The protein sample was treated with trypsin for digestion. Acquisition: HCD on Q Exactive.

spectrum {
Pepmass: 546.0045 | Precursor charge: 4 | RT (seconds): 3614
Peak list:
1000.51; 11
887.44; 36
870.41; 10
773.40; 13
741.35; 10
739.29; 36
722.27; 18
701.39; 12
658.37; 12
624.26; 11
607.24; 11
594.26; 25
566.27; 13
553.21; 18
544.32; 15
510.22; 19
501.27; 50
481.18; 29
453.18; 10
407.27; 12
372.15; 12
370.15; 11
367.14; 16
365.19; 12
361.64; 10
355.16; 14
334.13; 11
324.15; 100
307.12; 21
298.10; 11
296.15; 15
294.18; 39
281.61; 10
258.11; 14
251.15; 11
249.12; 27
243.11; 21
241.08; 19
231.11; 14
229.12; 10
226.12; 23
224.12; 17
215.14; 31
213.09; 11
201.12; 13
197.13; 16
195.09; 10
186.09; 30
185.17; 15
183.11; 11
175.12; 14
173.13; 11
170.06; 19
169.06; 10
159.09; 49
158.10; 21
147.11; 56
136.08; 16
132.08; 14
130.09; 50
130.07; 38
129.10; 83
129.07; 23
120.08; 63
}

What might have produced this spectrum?
WHWNDAGGQEINDNHIFK
Confidence in the match: confident

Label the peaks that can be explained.
147.11 -> y(1), 294.18 -> y(2), 407.27 -> y(3), 544.32 -> y(4), 658.37 -> y(5), 773.40 -> y(6), 887.44 -> y(7), 1000.51 -> y(8), 324.15 -> b(2), 510.22 -> b(3), 739.29 -> b(5), 370.15 -> b(5)^2, 129.10 -> y(1)-H2O, 130.09 -> y(1)-NH3, 870.41 -> y(7)-NH3, 607.24 -> b(4)-NH3, 722.27 -> b(5)-NH3, 361.64 -> b(5)-NH3^2, 296.15 -> a(2), 129.07 -> internal AG, 186.09 -> internal GQ, 243.11 -> internal GGQ, 251.15 -> internal HI, 258.11 -> internal QE, 365.19 -> internal NHI, 367.14 -> internal DNH, 372.15 -> internal GGQE, 481.18 -> internal NDNH, 553.21 -> internal HWND, 120.08 -> immonium F, 159.09 -> immonium W

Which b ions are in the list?
b2, b3 and b5.

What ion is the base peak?
The peak at m/z 324.15 comes from b(2), that is, the first 2 residues (WH), charge 1+.

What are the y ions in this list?
y1, y2, y3, y4, y5, y6, y7 and y8.